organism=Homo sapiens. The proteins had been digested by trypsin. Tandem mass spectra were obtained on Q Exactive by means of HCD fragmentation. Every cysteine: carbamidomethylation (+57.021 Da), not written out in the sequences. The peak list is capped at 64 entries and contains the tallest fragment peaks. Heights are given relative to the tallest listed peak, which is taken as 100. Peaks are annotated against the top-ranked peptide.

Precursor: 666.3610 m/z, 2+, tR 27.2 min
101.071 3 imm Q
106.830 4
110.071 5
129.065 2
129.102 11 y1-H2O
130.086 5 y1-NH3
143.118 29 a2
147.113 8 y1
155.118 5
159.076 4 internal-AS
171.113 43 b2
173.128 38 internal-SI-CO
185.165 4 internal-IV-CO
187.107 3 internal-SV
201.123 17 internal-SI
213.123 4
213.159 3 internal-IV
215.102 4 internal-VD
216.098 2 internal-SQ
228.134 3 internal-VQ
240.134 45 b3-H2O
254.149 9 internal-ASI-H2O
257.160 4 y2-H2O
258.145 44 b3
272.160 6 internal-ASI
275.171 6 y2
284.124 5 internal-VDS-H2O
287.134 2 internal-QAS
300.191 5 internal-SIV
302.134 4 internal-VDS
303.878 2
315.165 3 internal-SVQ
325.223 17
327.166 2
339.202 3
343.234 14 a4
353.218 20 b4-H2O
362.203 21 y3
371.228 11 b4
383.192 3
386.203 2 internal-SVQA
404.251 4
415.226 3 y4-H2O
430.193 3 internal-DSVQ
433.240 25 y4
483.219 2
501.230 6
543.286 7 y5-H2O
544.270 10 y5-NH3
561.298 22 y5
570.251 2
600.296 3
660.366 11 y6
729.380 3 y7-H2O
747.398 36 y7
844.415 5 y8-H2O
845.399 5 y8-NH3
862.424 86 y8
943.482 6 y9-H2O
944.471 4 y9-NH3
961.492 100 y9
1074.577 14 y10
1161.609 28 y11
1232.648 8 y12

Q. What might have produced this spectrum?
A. VASIVDSVQASQK, confident